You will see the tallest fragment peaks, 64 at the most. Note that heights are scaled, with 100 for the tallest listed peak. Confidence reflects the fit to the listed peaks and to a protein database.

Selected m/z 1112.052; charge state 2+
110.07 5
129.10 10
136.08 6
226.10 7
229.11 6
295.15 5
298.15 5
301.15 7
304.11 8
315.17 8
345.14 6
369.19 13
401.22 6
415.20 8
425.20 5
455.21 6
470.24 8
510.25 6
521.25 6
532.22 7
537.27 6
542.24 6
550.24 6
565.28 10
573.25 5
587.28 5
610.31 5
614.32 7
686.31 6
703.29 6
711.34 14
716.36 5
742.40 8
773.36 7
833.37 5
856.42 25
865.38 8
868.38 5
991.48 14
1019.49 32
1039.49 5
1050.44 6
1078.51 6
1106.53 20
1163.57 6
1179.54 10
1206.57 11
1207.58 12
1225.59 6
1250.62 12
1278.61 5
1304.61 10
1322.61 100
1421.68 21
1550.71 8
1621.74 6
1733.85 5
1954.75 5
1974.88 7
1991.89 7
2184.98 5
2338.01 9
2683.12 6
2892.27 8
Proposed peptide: (ac)-SSQIRQNYSTDVEAAVNSLV - near certain, 99%
PTMs: acetylation on the N-terminus
Calculated mass: 2222.0815 Da
Matched intensity: 48%
Cleavages seen: 11 of 19
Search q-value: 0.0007
Protein: Ferritin light chain (FTL, P02792)
Residues: 2-21
Explained peaks: b11 = 1322.61, b8 = 1019.49, b7 = 856.42, b12 = 1421.68, b9 = 1106.53, b12^2 = 711.34, b10 = 1207.58, b11-18 = 1304.61, internal NSL = 315.17, b13 = 1550.71, b6 = 742.40, b5 = 614.32, b18-18 = 1974.88, internal VNS = 301.15, b14 = 1621.74, imm Y = 136.08, b3 = 345.14

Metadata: The sample was obtained from Homo sapiens. Sample details: run type: fraction series; strain: IHW09013; material: HLA-homozygous B lymphoblastoid cells; medium: RPMI with 15% fetal bovine serum and sodium pyruvate; extract: HLA-DQ-bound peptides (SPVL3 antibody affinity eluate); fraction: RP-HPLC fraction 27. Peptides analyzed as is, no protease digest. Mass spectrometer: TripleTOF 5600.